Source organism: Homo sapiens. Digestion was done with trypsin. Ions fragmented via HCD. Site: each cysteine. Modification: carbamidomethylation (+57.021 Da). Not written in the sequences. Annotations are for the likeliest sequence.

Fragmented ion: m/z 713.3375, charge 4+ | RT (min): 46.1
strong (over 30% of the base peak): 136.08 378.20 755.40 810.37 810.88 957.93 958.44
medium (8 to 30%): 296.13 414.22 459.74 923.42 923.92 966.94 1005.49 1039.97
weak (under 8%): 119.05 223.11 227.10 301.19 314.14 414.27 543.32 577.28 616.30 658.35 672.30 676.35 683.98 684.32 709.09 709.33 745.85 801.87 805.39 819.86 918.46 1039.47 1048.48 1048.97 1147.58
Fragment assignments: y(7) 755.40, y(7)++ 378.20, immonium Y 136.08, b(12)++ 13C 810.88, b(12)++ 810.37, b(15)-H2O++ 13C 958.44, b(15)-H2O++ 957.93, b(14)++ 13C 923.92, b(15)++ 966.94, b(14)++ 923.42, y(9) 1005.49, int PES-H2O 296.13, b(16)-NH3++ 1039.97, b(3) 414.22, y(8)++ 459.74, y(6) 658.35, y(8) 918.46, y(3) 301.19, b(11)++ 745.85, b(16)++ 13C 1048.97, int EP 227.10, b(16)-H2O++ 1039.47, y(5) 543.32, b(5) 676.35, b(4) 577.28, b(6) 805.39, y(11)++ 616.30, int PES 314.14, y(4) 414.27, b(8) 1147.58, parent-NH3++++ 709.09, b(16)++ 1048.48, parent-NH3++++ 13C 709.33
ID: LYHYVEWRPMDEPESYPDEIGPK
Posterior probability: 0.99
Mods: none
Monoisotopic mass: 2849.3007 Da
Matched intensity: 96%
Cleavages seen: 14 of 22
Stretches of unproven order: L1-H3, W7-R8, P9-D11, P13-E14, G21-K23